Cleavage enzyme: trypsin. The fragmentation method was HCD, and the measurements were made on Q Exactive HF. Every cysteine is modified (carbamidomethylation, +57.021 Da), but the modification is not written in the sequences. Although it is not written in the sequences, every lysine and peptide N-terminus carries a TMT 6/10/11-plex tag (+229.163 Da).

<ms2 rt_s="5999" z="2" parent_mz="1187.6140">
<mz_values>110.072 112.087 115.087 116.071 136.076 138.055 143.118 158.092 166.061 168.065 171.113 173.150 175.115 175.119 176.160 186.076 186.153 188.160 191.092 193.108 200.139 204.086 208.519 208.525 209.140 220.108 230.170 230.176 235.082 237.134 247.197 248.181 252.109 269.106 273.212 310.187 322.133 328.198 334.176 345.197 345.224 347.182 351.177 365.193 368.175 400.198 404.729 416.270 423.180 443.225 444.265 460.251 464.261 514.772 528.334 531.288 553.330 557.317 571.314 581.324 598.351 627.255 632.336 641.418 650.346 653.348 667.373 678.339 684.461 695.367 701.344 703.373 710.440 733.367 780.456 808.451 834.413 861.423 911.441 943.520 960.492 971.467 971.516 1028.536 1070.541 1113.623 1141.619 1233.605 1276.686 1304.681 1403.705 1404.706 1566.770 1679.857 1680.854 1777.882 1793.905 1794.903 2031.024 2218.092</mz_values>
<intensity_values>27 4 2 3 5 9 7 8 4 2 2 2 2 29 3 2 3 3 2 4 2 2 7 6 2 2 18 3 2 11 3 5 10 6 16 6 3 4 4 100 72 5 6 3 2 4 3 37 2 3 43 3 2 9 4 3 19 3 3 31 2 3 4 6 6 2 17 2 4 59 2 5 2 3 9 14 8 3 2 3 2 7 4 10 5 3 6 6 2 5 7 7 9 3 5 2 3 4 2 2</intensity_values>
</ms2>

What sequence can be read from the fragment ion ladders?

The uncharged mass of the precursor at m/z 1187.6140 (2+) is 2373.213 Da.

Reading the y ions from the C-terminus, with water plus a proton (19.018) as the start:
y1 175.119: +156.101 = R
y3 345.224: +170.105 = perhaps A + V, or G + L/I (order unknown)
y4 460.251: +115.027 = D
y5 531.288: +71.037 = A
y6 632.336: +101.048 = T
y7 703.373: +71.037 = A
y8 834.413: +131.040 = M
y9 971.467: +137.054 = H
y10 1070.541: +99.074 = V
y11 1233.605: +163.064 = Y
y13 1403.705: +170.100 = perhaps A + V, or G + L/I (order unknown)
y14 1566.770: +163.065 = Y
y15 1679.857: +113.087 = L/I
y16 1793.905: +114.048 = N
Remainder from the last y ion to MH+: 580.32 = an unassigned stretch

The b ladder begins at 1.007 (a proton) and is read from the N-terminus:
b1 345.197: +344.190 = D with the terminal +229.16
b2 444.265: +99.068 = V
b3 581.324: +137.059 = H
b4 695.367: +114.043 = N
b5 808.451: +113.084 = L/I
b6 971.516: +163.065 = Y
b7 1028.536: +57.020 = G
b8 1141.619: +113.083 = L/I
b9 1304.681: +163.062 = Y

Partial sequence: DVHNLYGLYVHMATAD[gap 170.105]R. L is written for L/I.

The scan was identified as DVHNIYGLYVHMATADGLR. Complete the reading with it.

GL weighs 170.106, for the gap of 170.105.
Its calculated mass is 2373.210 Da, and the precursor gives 2373.213.

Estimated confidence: 0.99
Ions assigned: y1 at 175.12, y3 at 345.22, y4 at 460.25, y5 at 531.29, y6 at 632.34, y7 at 703.37, y8 at 834.41, y9 at 971.47, y10 at 1070.54, y11 at 1233.61, y13 at 1403.71, y14 at 1566.77, y15 at 1679.86, y16 at 1793.91, b1 at 345.20, b2 at 444.27, b3 at 581.32, b4 at 695.37, b5 at 808.45, b6 at 971.52, b7 at 1028.54, b8 at 1141.62, b9 at 1304.68, y1-NH3 at 158.09, y3-NH3 at 328.20, y4-NH3 at 443.23, b4-NH3 at 678.34, a2 at 416.27, a3 at 553.33, a4 at 667.37, a5 at 780.46, a6 at 943.52, a8 at 1113.62, a9 at 1276.69, GL-CO internal at 143.12, GL internal at 171.11, VH-CO internal at 209.14, VH internal at 237.13, HN internal at 252.11, HM internal at 269.11, IYG internal at 334.18, VHN internal at 351.18, HNI internal at 365.19, VHM internal at 368.18, YVH internal at 400.20, VHNI internal at 464.26, imm. H at 110.07, imm. R-NH3 at 112.09, imm. Y at 136.08, cleaved tag at 230.17, y13 M+1 at 1404.71, y15 M+1 at 1680.85, y16 M+1 at 1794.90